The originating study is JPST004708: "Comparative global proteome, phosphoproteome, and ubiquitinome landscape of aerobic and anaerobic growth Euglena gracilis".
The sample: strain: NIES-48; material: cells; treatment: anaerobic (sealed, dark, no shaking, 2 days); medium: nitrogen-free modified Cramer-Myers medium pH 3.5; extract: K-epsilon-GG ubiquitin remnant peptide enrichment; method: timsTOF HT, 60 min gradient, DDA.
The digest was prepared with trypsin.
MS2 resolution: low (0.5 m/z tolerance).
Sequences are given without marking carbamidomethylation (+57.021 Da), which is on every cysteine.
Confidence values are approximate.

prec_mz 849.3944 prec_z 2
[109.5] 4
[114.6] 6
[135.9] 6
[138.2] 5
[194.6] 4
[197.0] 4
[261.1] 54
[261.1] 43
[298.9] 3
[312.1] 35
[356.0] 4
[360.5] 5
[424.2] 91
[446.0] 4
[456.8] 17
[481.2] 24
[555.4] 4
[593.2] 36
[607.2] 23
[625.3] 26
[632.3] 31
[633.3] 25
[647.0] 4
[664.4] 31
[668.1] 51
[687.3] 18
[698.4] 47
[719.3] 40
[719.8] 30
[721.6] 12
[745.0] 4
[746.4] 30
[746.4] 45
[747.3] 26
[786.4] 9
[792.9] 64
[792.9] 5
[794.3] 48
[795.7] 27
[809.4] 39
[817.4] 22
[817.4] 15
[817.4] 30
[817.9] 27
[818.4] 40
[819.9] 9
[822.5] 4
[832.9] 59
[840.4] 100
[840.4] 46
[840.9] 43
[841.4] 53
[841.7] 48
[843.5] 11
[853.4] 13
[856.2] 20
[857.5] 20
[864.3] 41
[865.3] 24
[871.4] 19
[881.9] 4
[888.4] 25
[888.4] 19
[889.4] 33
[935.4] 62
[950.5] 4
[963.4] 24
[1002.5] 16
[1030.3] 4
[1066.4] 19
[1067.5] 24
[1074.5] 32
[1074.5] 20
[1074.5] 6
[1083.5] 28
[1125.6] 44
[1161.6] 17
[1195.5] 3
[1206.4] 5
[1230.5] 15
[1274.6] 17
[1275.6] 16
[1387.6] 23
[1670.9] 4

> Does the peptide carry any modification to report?
Yes, it bears oxidation on M2.

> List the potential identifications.
1. IM(ox)YGGSANAANADSLAR 99%

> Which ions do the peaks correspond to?
135.9 = immonium Y | 261.1 = b2 | 424.2 = b3 | 481.2 = b4 | 607.2 = b6-H2O | 625.3 = b6 | 632.3 = y6 | 719.3 = y15++ | 746.4 = y7 | 747.3 = y7 13C | 792.9 = y16++ | 817.4 = y8 | 840.4 = precursor-H2O++ | 853.4 = a9 | 871.4 = y9-NH3 | 888.4 = y9 | 1002.5 = y10 | 1066.4 = b11 | 1274.6 = y14 | 1275.6 = y14 13C

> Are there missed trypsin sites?
No.

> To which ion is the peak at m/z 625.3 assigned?
That's b6 at m/z 625.3, in other words the first 6 residues (IMYGGS), charge 1+.

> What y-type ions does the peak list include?
y6, y7, y8, y9, y10, y14, y15 and y16.

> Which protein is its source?
Triosephosphate isomerase (TIM, Q6VEG5), residues 311 to 327.